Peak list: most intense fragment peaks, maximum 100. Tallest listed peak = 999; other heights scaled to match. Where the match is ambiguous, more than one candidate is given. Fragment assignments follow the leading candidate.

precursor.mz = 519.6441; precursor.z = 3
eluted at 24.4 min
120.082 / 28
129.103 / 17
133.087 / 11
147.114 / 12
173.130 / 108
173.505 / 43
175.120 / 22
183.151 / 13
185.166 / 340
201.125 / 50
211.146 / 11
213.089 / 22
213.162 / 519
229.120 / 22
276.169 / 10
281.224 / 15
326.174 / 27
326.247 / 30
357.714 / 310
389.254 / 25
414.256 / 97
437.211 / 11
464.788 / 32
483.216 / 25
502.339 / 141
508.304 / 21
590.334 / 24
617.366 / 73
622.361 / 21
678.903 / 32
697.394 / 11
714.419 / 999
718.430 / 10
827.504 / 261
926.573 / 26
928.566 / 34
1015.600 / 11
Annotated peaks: y1 +K 147.114, y5 590.334, y6 +K 718.430, y8 +PI 928.566, y8++ 464.788, y9 +S 1015.600, y9++ 508.304, y11++ +DL 622.361, y12++ +L 678.903, b2 +SL 201.125, y1-H2O 129.103, b13-NH3++ 697.394, a2 173.130, Imm-F 120.082
Shortlist:
1. SLLDLSPIKPQFAK - 90%
Molecular formula: C73H121N17O20
Calculated mass: 1555.8974 Da
Share of listed intensity explained: 12%
Bonds covered: 7 of 13
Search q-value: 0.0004
From protein: 3-isopropylmalate dehydrogenase (LEU2, P04173)
Location: 115-128
Protein's organism: Saccharomyces cerevisiae
Measured neutral mass: 1555.910 Da
Cleavage: one end was not made by the enzyme
Order not shown by the fragments: S1-L2, D4-L5, P7-I8, P10-A13

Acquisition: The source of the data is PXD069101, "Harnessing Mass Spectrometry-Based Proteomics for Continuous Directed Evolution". organism=Saccharomyces cerevisiae. Conditions of this sample: method: nano C18 LC, Orbitrap Fusion DDA, label-free. The peptides come from proteins digested with trypsin. The data were collected using HCD fragmentation.